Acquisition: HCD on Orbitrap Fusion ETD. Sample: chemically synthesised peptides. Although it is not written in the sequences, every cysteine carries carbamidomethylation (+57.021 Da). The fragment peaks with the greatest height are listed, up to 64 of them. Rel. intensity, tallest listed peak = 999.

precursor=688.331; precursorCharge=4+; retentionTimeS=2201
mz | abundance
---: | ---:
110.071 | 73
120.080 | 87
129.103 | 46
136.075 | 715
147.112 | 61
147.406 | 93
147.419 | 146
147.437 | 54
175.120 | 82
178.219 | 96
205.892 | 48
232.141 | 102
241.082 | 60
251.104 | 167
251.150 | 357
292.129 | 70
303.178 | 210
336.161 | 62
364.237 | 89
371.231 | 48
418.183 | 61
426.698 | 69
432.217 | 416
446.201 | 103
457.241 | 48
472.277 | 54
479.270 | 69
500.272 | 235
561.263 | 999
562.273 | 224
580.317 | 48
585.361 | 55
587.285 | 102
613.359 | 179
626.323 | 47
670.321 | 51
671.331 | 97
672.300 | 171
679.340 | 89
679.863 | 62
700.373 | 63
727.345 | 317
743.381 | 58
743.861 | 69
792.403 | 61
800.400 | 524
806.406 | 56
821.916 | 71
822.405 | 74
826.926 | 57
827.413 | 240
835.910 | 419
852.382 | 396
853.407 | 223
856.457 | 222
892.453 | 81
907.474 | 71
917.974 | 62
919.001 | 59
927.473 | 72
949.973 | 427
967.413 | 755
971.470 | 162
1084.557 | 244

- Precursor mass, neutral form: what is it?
  A neutral mass of 2749.295 Da follows from (m/z − 1.00728) × 4.

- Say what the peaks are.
  110.071 is immonium H | 120.080 is immonium F | 136.075 is immonium Y | 175.120 is y_1 | 232.141 is y_2 | 251.150 is b_2 | 292.129 is int(YQ) | 303.178 is y_3 | 336.161 is y_6-H2O^2+ | 364.237 is b_3 | 371.231 is int(LKE) | 418.183 is y_7-NH3^2+ | 426.698 is y_7^2+ | 432.217 is y_4 | 479.270 is b_4 | 561.263 is y_5 | 562.273 is y_5 isotope | 672.300 is y_6-NH3 | 727.345 is b_6 | 743.381 is b_13^2+ | 800.400 is b_14^2+ | 806.406 is b_7-H2O | 826.926 is b_15-H2O^2+ | 827.413 is b_15-NH3^2+ | 835.910 is b_15^2+ | 852.382 is y_7 | 892.453 is b_16^2+ | 907.474 is b_8-CH4SO | 949.973 is b_17^2+ | 967.413 is y_8 | 971.470 is b_8 | 1084.557 is b_9

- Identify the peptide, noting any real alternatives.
  LHIDM[Oxidation]TPFLKESGNALDYQEEAGR
Match confidence: confident, 99%

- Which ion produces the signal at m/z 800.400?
  Peak at m/z 800.400, assigned b_14^2+: the first 14 residues (LHIDMTPFLKESGN), charge 2+.

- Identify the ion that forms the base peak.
  m/z 561.263 represents y_5, namely the last 5 residues (EEAGR), charge 1+.